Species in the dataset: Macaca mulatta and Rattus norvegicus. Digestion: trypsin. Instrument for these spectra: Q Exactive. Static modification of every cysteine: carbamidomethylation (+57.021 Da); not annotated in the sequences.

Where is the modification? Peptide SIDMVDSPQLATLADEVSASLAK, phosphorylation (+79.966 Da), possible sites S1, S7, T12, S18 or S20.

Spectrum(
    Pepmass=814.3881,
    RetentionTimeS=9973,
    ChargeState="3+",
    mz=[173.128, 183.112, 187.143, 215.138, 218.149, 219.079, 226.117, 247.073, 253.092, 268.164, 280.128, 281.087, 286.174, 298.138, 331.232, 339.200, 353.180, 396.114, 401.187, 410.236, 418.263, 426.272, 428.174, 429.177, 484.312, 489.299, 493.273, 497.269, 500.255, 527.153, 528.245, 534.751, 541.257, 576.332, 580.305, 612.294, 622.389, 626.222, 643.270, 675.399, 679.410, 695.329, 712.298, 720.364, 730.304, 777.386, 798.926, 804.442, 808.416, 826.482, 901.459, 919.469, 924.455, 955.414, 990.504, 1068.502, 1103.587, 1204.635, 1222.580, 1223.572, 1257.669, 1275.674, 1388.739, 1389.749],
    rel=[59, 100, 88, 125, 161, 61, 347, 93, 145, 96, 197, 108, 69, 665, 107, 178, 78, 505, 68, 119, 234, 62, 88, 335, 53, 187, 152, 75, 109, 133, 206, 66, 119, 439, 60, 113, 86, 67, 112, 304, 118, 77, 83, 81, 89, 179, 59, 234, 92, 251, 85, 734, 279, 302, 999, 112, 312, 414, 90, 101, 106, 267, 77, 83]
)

Modified at S1: S(ph)IDMVDSPQLATLADEVSASLAK. A fit to b2+ at 281.087, b3+ at 396.114 and b4+ at 527.153 is obtained with S1 and not with S7. Agreement with b3+ at 396.114, y12+ at 1204.635 and y13+ at 1275.674 is found for S1 but not for T12. The assignment to S1 agrees with b3+ at 396.114, y9+ at 919.469 and y10+ at 990.504, while the assignment to S18 does not.

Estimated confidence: 99%
Annotated peaks: 183.112 b2-H3PO4+, 187.143 internal TL-CO, 215.138 internal TL, 218.149 y2+, 219.079 internal DM-CO, 226.117 internal PQ, 247.073 internal DM, 253.092 a2+, 268.164 internal LAT-H2O, 281.087 b2+, 286.174 internal LAT, 298.138 b3-H3PO4+, 331.232 y3+, 339.200 internal PQL, 396.114 b3+, 410.236 internal PQLA, 418.263 y4+, 428.174 internal DSPQ, 429.177 b4-H3PO4+, 489.299 y5+, 527.153 b4+, 528.245 b5-H3PO4+, 576.332 y6+, 626.222 b5+, 643.270 b6-H3PO4+, 675.399 y7+, 730.304 b7-H3PO4+, 798.926 y16-NH3++, 804.442 y8+, 901.459 y9-H2O+, 919.469 y9+, 955.414 b9-H3PO4+, 990.504 y10+, 1068.502 b10-H3PO4+, 1103.587 y11+, 1204.635 y12+, 1257.669 y13-H2O+, 1275.674 y13+